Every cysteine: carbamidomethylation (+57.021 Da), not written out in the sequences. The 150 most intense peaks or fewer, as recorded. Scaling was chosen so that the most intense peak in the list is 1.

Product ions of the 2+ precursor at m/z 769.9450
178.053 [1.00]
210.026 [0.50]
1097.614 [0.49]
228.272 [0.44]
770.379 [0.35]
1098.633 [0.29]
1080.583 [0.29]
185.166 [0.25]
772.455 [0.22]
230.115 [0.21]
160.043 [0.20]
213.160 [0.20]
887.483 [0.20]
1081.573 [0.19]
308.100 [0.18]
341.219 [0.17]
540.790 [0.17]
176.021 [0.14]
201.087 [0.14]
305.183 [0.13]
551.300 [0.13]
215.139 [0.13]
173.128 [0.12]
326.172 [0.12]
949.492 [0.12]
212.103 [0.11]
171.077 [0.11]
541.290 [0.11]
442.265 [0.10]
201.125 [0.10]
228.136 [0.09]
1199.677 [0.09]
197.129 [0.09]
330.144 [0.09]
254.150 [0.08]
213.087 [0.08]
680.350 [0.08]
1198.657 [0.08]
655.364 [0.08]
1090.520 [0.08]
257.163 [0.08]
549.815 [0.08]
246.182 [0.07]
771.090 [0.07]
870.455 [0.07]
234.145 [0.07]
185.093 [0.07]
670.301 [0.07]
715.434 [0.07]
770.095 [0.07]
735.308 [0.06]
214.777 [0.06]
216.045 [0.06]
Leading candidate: IVQTPLDGPVTITGK (99%)
Mods: none | Chemical formula: C69H119N17O22 | Precursor mass error: +2.5 ppm | Explained intensity: 33% | Measured neutral mass: 1537.875 Da | Stretches of unproven order: I1-V2, P5-L6, P9-I12, T13-K15
Interpreted peaks: 185.166 is a2, 213.160 is b2, 254.150 is int. GPV, 305.183 is y3, 326.172 is int. PLD, 341.219 is b3, 442.265 is b4, 540.790 is y11-NH3^2, 541.290 is y11-NH3^2 isotope, 655.364 is y13-NH3^2, 715.434 is y7, 772.455 is y8, 870.455 is y9-NH3, 887.483 is y9, 1080.583 is y11-NH3, 1097.614 is y11, 1198.657 is y12

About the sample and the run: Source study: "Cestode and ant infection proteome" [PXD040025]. Derived from Temnothorax nylanderi. enzyme=trypsin. Fragmentation by HCD; spectra measured on Q Exactive HF.